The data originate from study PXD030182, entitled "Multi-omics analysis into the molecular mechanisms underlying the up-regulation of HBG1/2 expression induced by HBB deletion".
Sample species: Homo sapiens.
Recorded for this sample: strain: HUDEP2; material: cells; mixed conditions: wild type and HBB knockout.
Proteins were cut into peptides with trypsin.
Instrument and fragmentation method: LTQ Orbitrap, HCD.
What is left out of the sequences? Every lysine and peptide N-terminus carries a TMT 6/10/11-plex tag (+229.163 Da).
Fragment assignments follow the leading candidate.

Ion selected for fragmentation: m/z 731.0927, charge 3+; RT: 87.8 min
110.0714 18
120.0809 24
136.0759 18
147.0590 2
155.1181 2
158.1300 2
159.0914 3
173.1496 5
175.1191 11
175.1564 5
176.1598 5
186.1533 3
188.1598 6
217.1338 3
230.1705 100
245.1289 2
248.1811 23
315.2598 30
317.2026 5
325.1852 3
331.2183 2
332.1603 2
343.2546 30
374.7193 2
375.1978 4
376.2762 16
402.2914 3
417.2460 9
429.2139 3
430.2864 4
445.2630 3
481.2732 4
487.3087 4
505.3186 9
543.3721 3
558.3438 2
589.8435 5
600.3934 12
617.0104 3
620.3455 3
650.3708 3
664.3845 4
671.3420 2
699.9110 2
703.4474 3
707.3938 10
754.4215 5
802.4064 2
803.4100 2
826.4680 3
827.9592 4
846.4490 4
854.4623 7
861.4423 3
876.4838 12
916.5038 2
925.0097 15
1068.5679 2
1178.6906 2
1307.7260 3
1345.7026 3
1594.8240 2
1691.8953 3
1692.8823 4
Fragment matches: 376.2762 -> y1 | 505.3186 -> y2 | 620.3455 -> y3 | 589.8435 -> y6²⁺ | 1307.7260 -> y7 | 754.4215 -> y9²⁺ | 827.9592 -> y10²⁺ | 876.4838 -> y11²⁺ | 925.0097 -> y12²⁺ | 617.0104 -> y12³⁺ | 343.2546 -> b1 | 487.3087 -> y2-H2O | 916.5038 -> y12-NH3²⁺ | 315.2598 -> a1 | 332.1603 -> internal PFS | 429.2139 -> internal PPFS | 671.3420 -> internal PPFSLE | 120.0809 -> immonium F | 230.1705 -> tag ion
What it could be: {"IPPFSLESNKDEK": 0.99}
Molecular formula: C91[13C]12H166N19[15N]3O29; Calculated mass: 2190.2505 Da; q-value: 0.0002; Protein's organism: Homo sapiens; Measured neutral mass: 2190.256 Da